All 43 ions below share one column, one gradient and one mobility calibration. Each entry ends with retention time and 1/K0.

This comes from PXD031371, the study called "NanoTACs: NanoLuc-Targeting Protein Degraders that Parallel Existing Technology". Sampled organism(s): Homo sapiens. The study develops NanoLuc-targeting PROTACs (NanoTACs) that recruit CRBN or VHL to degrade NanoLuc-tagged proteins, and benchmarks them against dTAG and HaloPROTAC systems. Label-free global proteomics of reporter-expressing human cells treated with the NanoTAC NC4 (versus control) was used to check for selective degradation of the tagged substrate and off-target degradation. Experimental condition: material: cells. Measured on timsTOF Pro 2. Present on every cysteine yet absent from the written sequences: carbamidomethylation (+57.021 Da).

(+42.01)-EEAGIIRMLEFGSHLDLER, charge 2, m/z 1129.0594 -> 1/K0 1.373, RT 115.0 min
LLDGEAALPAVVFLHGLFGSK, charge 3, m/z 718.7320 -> 1/K0 1.012, RT 115.6 min
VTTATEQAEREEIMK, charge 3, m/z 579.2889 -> 1/K0 0.806, RT 46.8 min
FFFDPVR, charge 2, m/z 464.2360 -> 1/K0 0.771, RT 84.4 min
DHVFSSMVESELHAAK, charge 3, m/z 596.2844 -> 1/K0 0.853, RT 75.5 min
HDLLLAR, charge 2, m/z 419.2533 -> 1/K0 0.801, RT 42.4 min
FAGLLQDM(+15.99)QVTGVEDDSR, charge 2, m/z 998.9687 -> 1/K0 1.132, RT 101.2 min
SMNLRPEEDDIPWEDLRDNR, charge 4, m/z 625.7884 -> 1/K0 0.856, RT 84.9 min
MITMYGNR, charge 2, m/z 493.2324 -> 1/K0 0.827, RT 48.1 min
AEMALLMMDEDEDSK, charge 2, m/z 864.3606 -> 1/K0 1.045, RT 88.8 min
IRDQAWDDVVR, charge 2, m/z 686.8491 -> 1/K0 0.947, RT 57.1 min
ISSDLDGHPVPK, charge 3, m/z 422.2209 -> 1/K0 0.757, RT 42.2 min
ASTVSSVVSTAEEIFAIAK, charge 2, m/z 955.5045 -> 1/K0 1.204, RT 113.4 min
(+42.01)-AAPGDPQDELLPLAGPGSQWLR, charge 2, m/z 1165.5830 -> 1/K0 1.246, RT 111.3 min
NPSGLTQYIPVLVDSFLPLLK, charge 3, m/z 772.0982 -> 1/K0 0.984, RT 118.8 min
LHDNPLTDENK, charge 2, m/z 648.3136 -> 1/K0 0.914, RT 38.6 min
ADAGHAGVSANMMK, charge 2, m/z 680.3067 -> 1/K0 0.930, RT 39.0 min
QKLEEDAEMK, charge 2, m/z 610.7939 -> 1/K0 0.914, RT 34.2 min
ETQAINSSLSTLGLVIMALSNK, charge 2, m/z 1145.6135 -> 1/K0 1.260, RT 117.2 min
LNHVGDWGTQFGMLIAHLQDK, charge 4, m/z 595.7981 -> 1/K0 0.870, RT 102.4 min
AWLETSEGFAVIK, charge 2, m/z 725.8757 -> 1/K0 0.999, RT 92.3 min
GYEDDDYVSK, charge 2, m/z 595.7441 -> 1/K0 0.897, RT 43.2 min
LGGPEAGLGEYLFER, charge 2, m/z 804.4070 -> 1/K0 1.038, RT 94.9 min
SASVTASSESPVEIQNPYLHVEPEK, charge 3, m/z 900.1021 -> 1/K0 0.957, RT 80.4 min
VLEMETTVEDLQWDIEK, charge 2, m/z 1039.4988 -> 1/K0 1.157, RT 102.8 min
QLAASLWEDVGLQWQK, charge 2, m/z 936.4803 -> 1/K0 1.106, RT 104.5 min
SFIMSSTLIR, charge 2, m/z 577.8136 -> 1/K0 0.882, RT 82.3 min
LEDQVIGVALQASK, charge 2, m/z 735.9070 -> 1/K0 0.982, RT 82.3 min
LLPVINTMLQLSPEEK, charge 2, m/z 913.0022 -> 1/K0 1.145, RT 106.9 min
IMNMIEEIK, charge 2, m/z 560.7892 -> 1/K0 0.865, RT 76.7 min
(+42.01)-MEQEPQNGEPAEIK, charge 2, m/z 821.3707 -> 1/K0 1.040, RT 62.8 min
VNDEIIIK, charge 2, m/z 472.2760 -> 1/K0 0.789, RT 52.4 min
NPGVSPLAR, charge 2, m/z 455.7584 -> 1/K0 0.778, RT 40.4 min
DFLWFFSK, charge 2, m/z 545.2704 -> 1/K0 0.839, RT 110.1 min
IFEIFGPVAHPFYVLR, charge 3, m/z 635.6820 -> 1/K0 0.942, RT 107.2 min
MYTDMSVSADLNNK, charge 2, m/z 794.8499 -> 1/K0 1.008, RT 68.0 min
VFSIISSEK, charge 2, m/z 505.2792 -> 1/K0 0.826, RT 61.4 min
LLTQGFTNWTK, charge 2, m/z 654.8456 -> 1/K0 0.924, RT 80.0 min
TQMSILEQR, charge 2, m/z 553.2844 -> 1/K0 0.862, RT 53.8 min
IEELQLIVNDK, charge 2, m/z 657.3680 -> 1/K0 0.958, RT 80.9 min
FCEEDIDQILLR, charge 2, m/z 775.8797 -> 1/K0 1.022, RT 97.1 min
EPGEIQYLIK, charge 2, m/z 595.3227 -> 1/K0 0.859, RT 74.5 min
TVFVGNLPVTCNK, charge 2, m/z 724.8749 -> 1/K0 0.969, RT 72.2 min